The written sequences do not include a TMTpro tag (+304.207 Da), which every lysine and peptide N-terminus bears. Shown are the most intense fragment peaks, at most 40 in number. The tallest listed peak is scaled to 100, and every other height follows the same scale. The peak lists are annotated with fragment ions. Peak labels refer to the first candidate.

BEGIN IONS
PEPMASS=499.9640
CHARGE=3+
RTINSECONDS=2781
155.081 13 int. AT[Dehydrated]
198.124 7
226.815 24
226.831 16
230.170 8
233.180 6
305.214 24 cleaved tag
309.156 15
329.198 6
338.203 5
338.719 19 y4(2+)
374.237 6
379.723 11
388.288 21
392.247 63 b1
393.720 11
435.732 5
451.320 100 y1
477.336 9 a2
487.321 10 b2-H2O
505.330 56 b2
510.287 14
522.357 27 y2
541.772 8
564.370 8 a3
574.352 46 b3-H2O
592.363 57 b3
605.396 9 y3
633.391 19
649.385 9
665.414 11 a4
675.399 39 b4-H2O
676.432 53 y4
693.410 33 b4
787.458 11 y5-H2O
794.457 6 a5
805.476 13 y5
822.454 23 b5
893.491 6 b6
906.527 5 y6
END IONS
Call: SLSTEAT[Dehydrated]AK - probable
Mods: dehydration on T7
Error: +0.4 ppm
Backbone bonds with an ion: 8 of 8
Observed mass: 1496.870 Da

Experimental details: Proteins were cut into peptides with trypsin. Spectra were acquired on Orbitrap Fusion Lumos.